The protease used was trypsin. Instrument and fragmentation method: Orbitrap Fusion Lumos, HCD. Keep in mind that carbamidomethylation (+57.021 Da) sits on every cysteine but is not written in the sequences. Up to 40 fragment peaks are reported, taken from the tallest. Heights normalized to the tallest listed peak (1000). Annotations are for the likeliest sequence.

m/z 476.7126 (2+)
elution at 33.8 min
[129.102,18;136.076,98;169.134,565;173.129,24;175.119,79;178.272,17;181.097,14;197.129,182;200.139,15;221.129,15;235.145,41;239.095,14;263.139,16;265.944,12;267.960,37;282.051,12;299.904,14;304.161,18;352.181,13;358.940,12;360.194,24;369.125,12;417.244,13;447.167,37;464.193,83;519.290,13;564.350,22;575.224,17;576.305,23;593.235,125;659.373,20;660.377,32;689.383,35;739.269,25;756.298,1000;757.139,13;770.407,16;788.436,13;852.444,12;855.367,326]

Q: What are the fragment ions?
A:
ion	m/z
y1	175.119
y2	304.161
y3	464.193
y4	593.235
y5	756.298
y6	855.367
b2	197.129
b3	360.194
y3-NH3	447.167
y4-H2O	575.224
y5-NH3	739.269
a2	169.134
int(VY-CO)	235.145
int(VY)	263.139
imm Y	136.076

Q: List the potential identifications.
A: PVYECER (prob. 99%)

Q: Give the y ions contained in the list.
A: y1, y2, y3, y4, y5 and y6.

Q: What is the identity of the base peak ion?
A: It is y5 at m/z 756.298: the last 5 residues (YECER), charge 1+.

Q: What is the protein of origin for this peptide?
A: Interferon-inducible double-stranded RNA-dependent protein kinase activator A (Prkra, Q9WTX2), residues 50 to 56.